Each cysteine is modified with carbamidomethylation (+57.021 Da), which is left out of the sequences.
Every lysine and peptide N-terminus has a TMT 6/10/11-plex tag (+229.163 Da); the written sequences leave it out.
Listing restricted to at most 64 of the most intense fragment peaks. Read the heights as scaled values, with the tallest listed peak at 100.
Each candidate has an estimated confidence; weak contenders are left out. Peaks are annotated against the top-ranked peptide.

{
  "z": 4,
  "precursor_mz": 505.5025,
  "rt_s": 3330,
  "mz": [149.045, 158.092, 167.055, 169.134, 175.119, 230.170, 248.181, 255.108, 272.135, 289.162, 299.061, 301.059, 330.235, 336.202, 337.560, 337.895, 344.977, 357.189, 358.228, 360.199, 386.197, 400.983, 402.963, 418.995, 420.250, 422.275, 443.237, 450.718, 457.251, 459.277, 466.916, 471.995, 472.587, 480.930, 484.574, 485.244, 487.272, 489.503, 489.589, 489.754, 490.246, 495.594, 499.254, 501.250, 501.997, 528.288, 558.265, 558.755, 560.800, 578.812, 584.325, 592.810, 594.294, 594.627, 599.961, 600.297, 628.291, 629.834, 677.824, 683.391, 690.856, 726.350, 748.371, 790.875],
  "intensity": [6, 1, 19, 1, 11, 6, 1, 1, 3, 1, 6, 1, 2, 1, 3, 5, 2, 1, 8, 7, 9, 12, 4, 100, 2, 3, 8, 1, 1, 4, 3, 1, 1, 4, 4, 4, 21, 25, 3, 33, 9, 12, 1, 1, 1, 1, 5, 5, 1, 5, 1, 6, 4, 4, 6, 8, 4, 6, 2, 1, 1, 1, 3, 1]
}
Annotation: 175.119 y1, 289.162 y2, 360.199 y3, 358.228 b1, 487.272 b2, 584.325 b3, 683.391 b4, 420.250 b5(2+), 528.288 b7(2+), 592.810 b8(2+), 158.092 y1-17, 272.135 y2-17, 443.237 y4-64, 558.265 y5-64, 690.856 b10-17(2+), 748.371 b11-17(2+), 330.235 a1, 459.277 a2, 489.503 precursor-64(4+), 501.250 precursor-17(4+), 230.170 cleaved tag, 489.754 precursor-64(4+) 13C
Shortlist:
1. QEPVRSEEGRDM[Oxidation]ANR (99%)
PTMs: oxidation on M12
Matched intensity: 36%
Backbone bonds with an ion: 10 of 14
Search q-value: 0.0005
Source protein: Rho-related GTP-binding protein RhoC (RHOC, P08134)
Organism: Homo sapiens
Neutral mass: 2017.981 Da

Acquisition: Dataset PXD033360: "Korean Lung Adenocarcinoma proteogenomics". Origin (species): Homo sapiens. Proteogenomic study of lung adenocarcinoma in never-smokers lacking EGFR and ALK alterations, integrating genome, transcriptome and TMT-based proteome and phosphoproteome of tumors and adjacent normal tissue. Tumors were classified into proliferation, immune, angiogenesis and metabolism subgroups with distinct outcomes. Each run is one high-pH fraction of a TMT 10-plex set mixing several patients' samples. The peptides result from digestion with trypsin. Instrument and fragmentation method: Q Exactive, HCD.